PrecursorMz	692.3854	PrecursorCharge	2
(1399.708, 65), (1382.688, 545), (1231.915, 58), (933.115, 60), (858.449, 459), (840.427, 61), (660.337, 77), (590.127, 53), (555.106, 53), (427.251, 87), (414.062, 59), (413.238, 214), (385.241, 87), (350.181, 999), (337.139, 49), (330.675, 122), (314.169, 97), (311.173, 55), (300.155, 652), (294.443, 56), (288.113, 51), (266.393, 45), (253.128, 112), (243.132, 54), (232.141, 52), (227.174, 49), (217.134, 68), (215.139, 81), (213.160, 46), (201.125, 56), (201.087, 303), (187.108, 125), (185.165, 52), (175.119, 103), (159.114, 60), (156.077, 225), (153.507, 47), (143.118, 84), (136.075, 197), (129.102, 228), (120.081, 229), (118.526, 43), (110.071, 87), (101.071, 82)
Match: EAVILPTPAAAPPH
Est. probability: 0.99
Mods: none | Theoretical neutral mass: 1382.7558 Da | Error: +0.3 ppm | Cleavages seen: 8 of 13 | Residues the ladder does not order: E1-A2, P6-T7, P8-A11
Ion assignments: y3 = 350.181, b3 = 300.155, y9 = 858.449, b2 = 201.087, y1 = 156.077, b4 = 413.238, y7 2+ = 330.675, y2 = 253.128, a4 = 385.241, Imm-H = 110.071, y7 = 660.337, y9-H2O = 840.427, int(PAAA) = 311.173, int(VI-CO) = 185.165, int(IL) = 227.174, int(VI) = 213.160

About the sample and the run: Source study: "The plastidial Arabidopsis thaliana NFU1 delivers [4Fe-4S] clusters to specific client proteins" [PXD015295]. Sample source (organism): Arabidopsis thaliana. Experimental condition: material: seedlings; time: 14 days; extract: anti-GFP co-immunoprecipitate. Enzymatic digestion was performed using trypsin. Spectra from Q Exactive. Note that fragments of known charge are reported as if singly charged.